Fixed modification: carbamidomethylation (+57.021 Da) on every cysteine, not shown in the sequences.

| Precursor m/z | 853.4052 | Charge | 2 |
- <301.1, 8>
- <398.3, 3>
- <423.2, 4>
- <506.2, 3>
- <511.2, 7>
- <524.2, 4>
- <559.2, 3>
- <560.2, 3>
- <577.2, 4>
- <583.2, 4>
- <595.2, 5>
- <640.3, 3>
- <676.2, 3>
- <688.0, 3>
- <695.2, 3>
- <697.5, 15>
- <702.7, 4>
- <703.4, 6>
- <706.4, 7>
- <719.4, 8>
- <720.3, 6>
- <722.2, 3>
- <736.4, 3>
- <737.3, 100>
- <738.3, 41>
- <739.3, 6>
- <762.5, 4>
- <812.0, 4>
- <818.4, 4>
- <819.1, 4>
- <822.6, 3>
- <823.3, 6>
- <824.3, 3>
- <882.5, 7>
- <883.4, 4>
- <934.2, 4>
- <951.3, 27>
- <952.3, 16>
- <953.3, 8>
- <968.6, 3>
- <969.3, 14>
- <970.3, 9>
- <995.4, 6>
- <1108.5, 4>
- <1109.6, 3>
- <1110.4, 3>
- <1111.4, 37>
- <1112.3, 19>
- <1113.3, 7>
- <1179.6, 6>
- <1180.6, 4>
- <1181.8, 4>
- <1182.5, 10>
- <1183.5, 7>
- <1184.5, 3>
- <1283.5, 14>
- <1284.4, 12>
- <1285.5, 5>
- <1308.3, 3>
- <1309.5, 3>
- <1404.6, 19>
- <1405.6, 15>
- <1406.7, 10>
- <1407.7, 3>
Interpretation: FFQTACDVPELQDK(+8) (prob. 99%)
Molecular formula: C69[13C]6H112N16[15N]2O25S | Calculated monoisotopic mass: 1704.7909 Da | Error: +2.9 ppm | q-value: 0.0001 | Organism: Homo sapiens | Stretches of unproven order: C6-V8, Q12-K14
Identified fragments:
- <301.1, 8> (?)
- <398.3, 3> (y3+)
- <423.2, 4> (b3+)
- <506.2, 3> (b4-H2O+)
- <511.2, 7> (y4+)
- <524.2, 4> (b4+)
- <559.2, 3> (?)
- <560.2, 3> (?)
- <577.2, 4> (b5-H2O+)
- <583.2, 4> (?)
- <595.2, 5> (b5+)
- <640.3, 3> (y5+)
- <676.2, 3> (?)
- <688.0, 3> (?)
- <695.2, 3> (?)
- <697.5, 15> (y12-H2O++)
- <702.7, 4> (?)
- <703.4, 6> (?)
- <706.4, 7> (y12++)
- <719.4, 8> (y6-H2O+)
- <720.3, 6> (?)
- <722.2, 3> (?)
- <736.4, 3> (?)
- <737.3, 100> (y6+)
- <738.3, 41> (y6+ iso1)
- <739.3, 6> (?)
- <762.5, 4> (?)
- <812.0, 4> (?)
- <818.4, 4> (y7-H2O+)
- <819.1, 4> (?)
- <822.6, 3> (?)
- <823.3, 6> (?)
- <824.3, 3> (?)
- <882.5, 7> (?)
- <883.4, 4> (?)
- <934.2, 4> (?)
- <951.3, 27> (y8+ or b8-H2O+)
- <952.3, 16> (?)
- <953.3, 8> (?)
- <968.6, 3> (?)
- <969.3, 14> (b8+)
- <970.3, 9> (b8+ iso1)
- <995.4, 6> (?)
- <1108.5, 4> (?)
- <1109.6, 3> (?)
- <1110.4, 3> (?)
- <1111.4, 37> (y9+)
- <1112.3, 19> (y9+ iso1)
- <1113.3, 7> (?)
- <1179.6, 6> (?)
- <1180.6, 4> (?)
- <1181.8, 4> (?)
- <1182.5, 10> (y10+)
- <1183.5, 7> (y10+ iso1)
- <1184.5, 3> (?)
- <1283.5, 14> (y11+)
- <1284.4, 12> (y11+ iso1)
- <1285.5, 5> (?)
- <1308.3, 3> (?)
- <1309.5, 3> (?)
- <1404.6, 19> (?)
- <1405.6, 15> (?)
- <1406.7, 10> (?)
- <1407.7, 3> (?)

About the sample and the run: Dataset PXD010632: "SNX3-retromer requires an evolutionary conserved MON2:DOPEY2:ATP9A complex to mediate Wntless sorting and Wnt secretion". This sample is of Homo sapiens origin. Proteins were cut into peptides with trypsin. Measured on LTQ Orbitrap Velos (CID). Fragment tolerance: 0.5 m/z.